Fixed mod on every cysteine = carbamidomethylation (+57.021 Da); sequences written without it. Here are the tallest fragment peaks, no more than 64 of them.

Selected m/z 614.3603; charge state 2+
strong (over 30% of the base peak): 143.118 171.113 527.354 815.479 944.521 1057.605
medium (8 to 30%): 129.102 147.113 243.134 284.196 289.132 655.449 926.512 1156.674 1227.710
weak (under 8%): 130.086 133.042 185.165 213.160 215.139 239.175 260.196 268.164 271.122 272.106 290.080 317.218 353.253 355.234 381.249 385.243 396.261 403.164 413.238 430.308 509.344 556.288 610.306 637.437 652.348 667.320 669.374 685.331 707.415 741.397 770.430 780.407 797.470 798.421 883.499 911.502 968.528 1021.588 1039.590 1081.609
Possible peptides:
  AVLECKPLGIK [99%]
Modified residues: only the fixed ones
Chemical formula: C55H98N14O15S
Calculated mass: 1226.7057 Da
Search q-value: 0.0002
Residues the ladder does not order: none
Peaks accounted for: y1 147.113 | y2 260.196 | y3 317.218 | y5 527.354 | y6 655.449 | y7 815.479 | y8 944.521 | y9 1057.605 | y10 1156.674 | b2 171.113 | b3 284.196 | b4 413.238 | b7 798.421 | b8 911.502 | b9 968.528 | b10 1081.609 | y1-H2O 129.102 | y1-NH3 130.086 | y8-H2O 926.512 | y9-H2O 1039.590 | b7-H2O 780.407 | a2 143.118 | a4 385.243 | prec 1227.710 | int VL-CO 185.165 | int VL 213.160 | int LE-CO 215.139 | int LE 243.134 | int PLG 268.164 | int CK 289.132 | int EC 290.080 | int PLGI 381.249 | int KPLG 396.261 | int LEC 403.164 | imm(C(cam)) 133.042

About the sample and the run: The protein sample was treated with trypsin for digestion. Measured on Orbitrap Fusion Lumos.